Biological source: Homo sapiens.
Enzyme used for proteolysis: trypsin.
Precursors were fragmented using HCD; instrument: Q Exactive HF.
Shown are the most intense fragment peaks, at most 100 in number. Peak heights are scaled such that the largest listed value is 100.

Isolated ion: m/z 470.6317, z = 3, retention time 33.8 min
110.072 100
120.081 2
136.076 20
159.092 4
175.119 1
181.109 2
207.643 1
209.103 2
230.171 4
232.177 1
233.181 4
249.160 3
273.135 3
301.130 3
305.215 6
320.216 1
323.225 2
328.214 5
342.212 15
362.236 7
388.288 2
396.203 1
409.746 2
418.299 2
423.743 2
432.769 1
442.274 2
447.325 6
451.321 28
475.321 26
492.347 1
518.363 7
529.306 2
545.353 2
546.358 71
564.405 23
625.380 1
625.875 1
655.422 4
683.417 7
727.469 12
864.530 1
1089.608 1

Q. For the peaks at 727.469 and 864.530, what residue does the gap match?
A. Gap of 137.061 observed, consistent with residue mass 137.059 for histidine (H).

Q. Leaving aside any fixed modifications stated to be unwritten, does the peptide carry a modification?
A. Yes, report a TMTpro tag on the N-terminus and a TMTpro tag on K7.

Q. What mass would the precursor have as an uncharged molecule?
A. Subtract 1.00728 from the m/z and multiply the result by 3: 1408.873 Da.

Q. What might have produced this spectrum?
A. [TMTpro]-GLAHYLK[TMTpro] (99%)

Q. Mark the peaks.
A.
y1 451.321
y2 564.405
y3 727.469
y4 864.530
y4++ 432.769
b1 362.236
b2 475.321
b3 546.358
b4 683.417
b4++ 342.212
b5++ 423.743
a2 447.325
a3 518.363
a4 655.422
internal AH-CO 181.109
internal AH 209.103
internal HY-CO 273.135
internal HY 301.130
immonium H 110.072
immonium Y 136.076
intact tag 305.215

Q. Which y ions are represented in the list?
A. y1, y2, y3 and y4.

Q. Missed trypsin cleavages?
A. Zero missed sites.